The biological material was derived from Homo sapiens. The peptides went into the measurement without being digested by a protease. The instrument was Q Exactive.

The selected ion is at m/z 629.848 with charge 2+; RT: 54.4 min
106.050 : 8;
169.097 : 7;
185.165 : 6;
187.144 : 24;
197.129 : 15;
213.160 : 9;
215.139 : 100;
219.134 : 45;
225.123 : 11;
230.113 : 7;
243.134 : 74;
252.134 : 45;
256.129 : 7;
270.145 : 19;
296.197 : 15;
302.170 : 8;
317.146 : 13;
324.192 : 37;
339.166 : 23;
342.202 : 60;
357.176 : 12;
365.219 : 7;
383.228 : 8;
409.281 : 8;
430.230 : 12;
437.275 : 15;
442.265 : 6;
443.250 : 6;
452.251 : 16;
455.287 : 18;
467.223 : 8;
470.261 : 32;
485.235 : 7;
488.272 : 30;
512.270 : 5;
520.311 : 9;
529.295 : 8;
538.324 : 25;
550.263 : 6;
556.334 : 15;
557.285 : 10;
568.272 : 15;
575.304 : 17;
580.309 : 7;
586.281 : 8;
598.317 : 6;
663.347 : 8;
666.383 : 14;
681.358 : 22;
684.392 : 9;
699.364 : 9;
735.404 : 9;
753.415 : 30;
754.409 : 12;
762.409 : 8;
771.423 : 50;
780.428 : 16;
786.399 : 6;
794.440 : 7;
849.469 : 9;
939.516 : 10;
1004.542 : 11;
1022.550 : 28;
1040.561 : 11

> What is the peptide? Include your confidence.
  EIVLTQSPATLS | 99%

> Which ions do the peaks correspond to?
106.050 y1+, 219.134 y2+, 488.272 y5+, 575.304 y6+, 243.134 b2+, 342.202 b3+, 455.287 b4+, 556.334 b5+, 684.392 b6+, 771.423 b7+, 939.516 b9+, 1040.561 b10+, 302.170 y3-H2O+, 470.261 y5-H2O+, 786.399 y8-H2O+, 225.123 b2-H2O+, 324.192 b3-H2O+, 437.275 b4-H2O+, 538.324 b5-H2O+, 666.383 b6-H2O+, 753.415 b7-H2O+, 1022.550 b10-H2O+, 215.139 a2+, 169.097 PA internal, 185.165 IV-CO internal, 213.160 IV internal, 230.113 TQ internal, 252.134 PAT-H2O internal, 256.129 SPA internal, 270.145 PAT internal, 317.146 TQS internal, 357.176 SPAT internal, 383.228 PATL internal, 430.230 LTQS internal, 442.265 VLTQ internal

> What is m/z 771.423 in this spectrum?
Identity of m/z 771.423: b7+ - the first 7 residues (EIVLTQS), charge 1+.

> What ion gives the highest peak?
The peak at m/z 215.139 is the ion a2+, which here means the first 2 residues (EI), charge 1+, minus CO.

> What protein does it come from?
Immunoglobulin kappa variable 3D-11 (IGKV3D-11, A0A0A0MRZ8), residues 21 to 32 (not unique: other genes encoding it, 2).

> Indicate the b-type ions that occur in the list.
b2, b3, b4, b5, b6, b7, b9 and b10.